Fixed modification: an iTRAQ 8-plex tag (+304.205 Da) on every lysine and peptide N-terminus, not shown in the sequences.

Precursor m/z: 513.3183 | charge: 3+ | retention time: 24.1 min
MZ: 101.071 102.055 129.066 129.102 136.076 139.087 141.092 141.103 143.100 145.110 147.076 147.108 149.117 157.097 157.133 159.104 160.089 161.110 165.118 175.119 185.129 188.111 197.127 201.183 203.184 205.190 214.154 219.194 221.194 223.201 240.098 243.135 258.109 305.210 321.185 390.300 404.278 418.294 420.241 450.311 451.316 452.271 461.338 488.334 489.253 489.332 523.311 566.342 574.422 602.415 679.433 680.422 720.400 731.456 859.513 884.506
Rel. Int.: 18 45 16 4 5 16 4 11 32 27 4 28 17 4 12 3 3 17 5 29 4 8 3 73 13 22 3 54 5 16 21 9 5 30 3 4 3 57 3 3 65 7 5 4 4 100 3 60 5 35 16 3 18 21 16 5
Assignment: IAIEQLDK
Assignment confidence: near certain
Modified residues: only the fixed ones
Molecular formula: C55[13C]14H120N16[15N]2O20
Cleavages seen: 7 of 7
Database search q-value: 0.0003
Order not fixed by the main ion series: none
Assignments: 489.332 (b2) | 451.316 (y1) | 566.342 (y2) | 418.294 (b1) | 102.055 (imm(E)) | 602.415 (b3) | 305.210 (intact tag) | 731.456 (b4) | 101.071 (imm(Q)) | 859.513 (b5) | 574.422 (a3) | 461.338 (a2) | 390.300 (a1)

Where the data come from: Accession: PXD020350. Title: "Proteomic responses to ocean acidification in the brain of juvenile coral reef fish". Species sampled: Acanthochromis polyacanthus. Sample details: material: whole brain; time: juvenile, 5 weeks old; extract: protein, tryptic peptides, SCX fractionated; mixed channels: control and elevated CO2 (short-term, long-term, inter-generational) for sensitive and tolerant parental phenotypes. Digestion enzyme: trypsin. What were the spectra measured on? Q Exactive HF.